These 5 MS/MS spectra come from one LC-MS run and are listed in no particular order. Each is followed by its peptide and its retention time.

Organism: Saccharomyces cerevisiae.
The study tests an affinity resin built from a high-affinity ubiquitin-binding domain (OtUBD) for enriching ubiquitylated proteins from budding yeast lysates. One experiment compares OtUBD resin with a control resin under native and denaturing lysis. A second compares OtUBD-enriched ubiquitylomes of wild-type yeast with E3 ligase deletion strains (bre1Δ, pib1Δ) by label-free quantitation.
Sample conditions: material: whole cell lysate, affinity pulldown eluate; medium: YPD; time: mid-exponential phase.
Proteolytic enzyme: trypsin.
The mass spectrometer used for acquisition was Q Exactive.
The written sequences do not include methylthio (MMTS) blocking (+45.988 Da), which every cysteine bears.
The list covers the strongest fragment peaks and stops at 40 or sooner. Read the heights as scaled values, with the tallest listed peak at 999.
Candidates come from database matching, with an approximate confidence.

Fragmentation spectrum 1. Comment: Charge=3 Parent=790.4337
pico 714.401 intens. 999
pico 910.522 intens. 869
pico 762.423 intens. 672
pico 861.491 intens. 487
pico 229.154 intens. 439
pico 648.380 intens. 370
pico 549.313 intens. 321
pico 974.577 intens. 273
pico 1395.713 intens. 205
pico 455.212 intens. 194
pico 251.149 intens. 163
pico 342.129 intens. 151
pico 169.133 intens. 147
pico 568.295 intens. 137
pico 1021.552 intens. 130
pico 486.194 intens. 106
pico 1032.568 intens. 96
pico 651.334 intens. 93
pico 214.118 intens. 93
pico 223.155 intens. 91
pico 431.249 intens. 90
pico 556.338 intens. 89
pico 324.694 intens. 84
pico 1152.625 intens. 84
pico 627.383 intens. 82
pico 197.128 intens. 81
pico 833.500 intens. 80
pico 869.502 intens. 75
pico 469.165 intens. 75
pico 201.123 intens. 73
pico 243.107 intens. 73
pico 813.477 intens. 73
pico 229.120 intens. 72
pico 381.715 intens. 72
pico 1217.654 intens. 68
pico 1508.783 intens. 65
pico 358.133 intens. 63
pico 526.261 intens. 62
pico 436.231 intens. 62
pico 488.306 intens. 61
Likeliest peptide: HLAGGLVNVLN(deam)GANQPVPEDLIK
Match confidence: very likely
Lower-ranked matches: none found
Fragment annotation:
  714.401 y6
  910.522 y8
  762.423 b8
  861.491 b9
  648.380 b7
  549.313 b6
  974.577 b10
  1395.713 y13
  455.212 internal PEDL
  251.149 b2
  342.129 internal PED
  169.133 internal PV-CO
  568.295 internal PEDLI
  1021.552 y9-NH3
  651.334 internal PVPEDL
  214.118 internal VN
  223.155 a2
  431.249 b9++
  324.694 b7++
  1152.625 y10
  197.128 internal PV
  833.500 a9
  201.123 internal LN(deam)-CO
  243.107 internal NQ
  229.120 internal LN(deam)
  381.715 b8++
  1217.654 b13
  1508.783 y14
  358.133 internal N(deam)GAN
  436.231 b5
  488.306 y4
Elution time: 139.7 minutes

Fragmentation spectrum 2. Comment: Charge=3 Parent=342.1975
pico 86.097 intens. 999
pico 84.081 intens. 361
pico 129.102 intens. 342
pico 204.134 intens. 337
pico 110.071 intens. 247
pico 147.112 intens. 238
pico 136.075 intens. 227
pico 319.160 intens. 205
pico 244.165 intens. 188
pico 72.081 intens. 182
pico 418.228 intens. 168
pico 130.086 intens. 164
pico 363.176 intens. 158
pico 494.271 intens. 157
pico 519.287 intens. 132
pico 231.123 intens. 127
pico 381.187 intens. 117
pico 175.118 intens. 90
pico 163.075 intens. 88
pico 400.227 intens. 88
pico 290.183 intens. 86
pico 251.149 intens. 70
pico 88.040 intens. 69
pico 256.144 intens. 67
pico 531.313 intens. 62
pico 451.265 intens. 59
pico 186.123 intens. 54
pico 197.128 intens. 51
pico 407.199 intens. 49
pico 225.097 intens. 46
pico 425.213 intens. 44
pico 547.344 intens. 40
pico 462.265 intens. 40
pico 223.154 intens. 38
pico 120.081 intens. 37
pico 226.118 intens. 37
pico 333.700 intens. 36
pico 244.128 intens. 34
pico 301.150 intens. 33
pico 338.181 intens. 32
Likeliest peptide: DKHIIVDGK
Match confidence: near certain
Lower-ranked matches: none found
Fragment annotation:
  86.097 imm. L/I
  84.081 imm. K-NH3
  129.102 y1-H2O
  204.134 y2
  110.071 imm. H
  147.112 y1
  319.160 y3
  72.081 imm. V
  418.228 y4
  130.086 y1-NH3
  363.176 b3-H2O
  494.271 b4
  381.187 b3
  251.149 internal HI
  88.040 a1
  531.313 y5
  186.123 y2-H2O
  223.154 internal HI-CO
  226.118 b2-H2O
  244.128 b2
  301.150 y3-H2O
Elution time: 32.4 minutes

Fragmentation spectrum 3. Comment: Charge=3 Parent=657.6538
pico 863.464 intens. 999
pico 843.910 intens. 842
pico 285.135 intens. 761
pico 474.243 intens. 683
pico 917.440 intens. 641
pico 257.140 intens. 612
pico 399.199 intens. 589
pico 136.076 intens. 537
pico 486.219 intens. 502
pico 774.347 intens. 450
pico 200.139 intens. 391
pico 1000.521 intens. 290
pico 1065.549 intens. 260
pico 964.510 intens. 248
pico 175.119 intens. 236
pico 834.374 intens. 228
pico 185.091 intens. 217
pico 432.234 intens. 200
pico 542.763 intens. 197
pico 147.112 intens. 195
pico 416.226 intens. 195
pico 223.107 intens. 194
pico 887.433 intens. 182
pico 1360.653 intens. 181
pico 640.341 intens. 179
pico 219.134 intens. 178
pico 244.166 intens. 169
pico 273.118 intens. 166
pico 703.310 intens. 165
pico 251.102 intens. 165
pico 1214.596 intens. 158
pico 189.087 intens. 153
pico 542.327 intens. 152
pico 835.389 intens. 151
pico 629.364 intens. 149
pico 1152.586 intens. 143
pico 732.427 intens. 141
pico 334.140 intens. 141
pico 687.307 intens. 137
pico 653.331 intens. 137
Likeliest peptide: HFSNDRVDIIANDQGNR
Match confidence: near certain
Lower-ranked matches: none found
Fragment annotation:
  843.910 y15++
  285.135 b2
  474.243 y4
  917.440 y16++
  257.140 a2
  486.219 b8++
  774.347 y7
  1000.521 y9
  175.119 y1
  542.763 b9++
  887.433 y8
  703.310 y6
  1214.596 y11
  835.389 y15-NH3++
Elution time: 64.8 minutes

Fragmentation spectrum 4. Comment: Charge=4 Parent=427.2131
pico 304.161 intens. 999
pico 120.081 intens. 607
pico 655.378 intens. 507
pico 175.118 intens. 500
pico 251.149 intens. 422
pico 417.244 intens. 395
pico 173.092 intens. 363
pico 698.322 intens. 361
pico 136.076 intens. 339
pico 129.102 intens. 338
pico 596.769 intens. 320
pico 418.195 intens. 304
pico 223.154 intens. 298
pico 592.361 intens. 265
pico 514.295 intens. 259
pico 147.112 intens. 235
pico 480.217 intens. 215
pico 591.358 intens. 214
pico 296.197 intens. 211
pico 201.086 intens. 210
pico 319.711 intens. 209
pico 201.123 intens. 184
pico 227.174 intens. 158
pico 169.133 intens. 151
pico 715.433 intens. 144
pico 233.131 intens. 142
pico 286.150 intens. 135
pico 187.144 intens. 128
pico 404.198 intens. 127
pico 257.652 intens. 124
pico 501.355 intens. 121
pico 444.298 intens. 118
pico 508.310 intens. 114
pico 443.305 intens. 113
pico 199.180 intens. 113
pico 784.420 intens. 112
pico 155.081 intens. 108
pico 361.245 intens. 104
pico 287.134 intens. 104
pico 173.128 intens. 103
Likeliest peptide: HLNDFAHIEDPLER
Match confidence: near certain
Lower-ranked matches: none found
Fragment annotation:
  304.161 y2
  120.081 imm. F
  175.118 y1
  251.149 b2
  417.244 y3
  698.322 b6
  596.769 b10++
  418.195 b7++
  223.154 a2
  514.295 y4
  480.217 b4
  286.150 y2-H2O
  257.652 y4++
  287.134 y2-NH3
Elution time: 105.7 minutes

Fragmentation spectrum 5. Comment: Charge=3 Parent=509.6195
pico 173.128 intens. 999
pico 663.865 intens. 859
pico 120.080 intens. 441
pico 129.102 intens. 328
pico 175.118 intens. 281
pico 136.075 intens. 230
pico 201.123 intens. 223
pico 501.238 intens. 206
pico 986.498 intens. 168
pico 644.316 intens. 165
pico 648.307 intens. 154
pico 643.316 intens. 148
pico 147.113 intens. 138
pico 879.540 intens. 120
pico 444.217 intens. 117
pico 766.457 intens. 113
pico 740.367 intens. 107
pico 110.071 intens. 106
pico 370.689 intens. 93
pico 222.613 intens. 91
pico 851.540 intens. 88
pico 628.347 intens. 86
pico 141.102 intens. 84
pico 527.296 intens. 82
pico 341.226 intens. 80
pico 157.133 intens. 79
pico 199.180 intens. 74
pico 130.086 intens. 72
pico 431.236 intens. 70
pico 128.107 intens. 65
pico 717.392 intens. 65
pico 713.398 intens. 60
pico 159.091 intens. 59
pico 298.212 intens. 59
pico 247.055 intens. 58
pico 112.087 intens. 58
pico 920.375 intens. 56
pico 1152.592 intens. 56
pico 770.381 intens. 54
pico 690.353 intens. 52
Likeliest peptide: TVALRPAGIFGPGDR
Match confidence: near certain
Lower-ranked matches: none found
Fragment annotation:
  173.128 a2
  663.865 y13++
  120.080 imm. F
  175.118 y1
  201.123 b2
  501.238 y5
  986.498 y10
  648.307 y6
  879.540 b9
  444.217 y4
  766.457 b8
  222.613 y4++
  851.540 a9
  628.347 y12++
  341.226 internal ALR
  713.398 y14++
  112.087 imm. R-NH3
Elution time: 100.9 minutes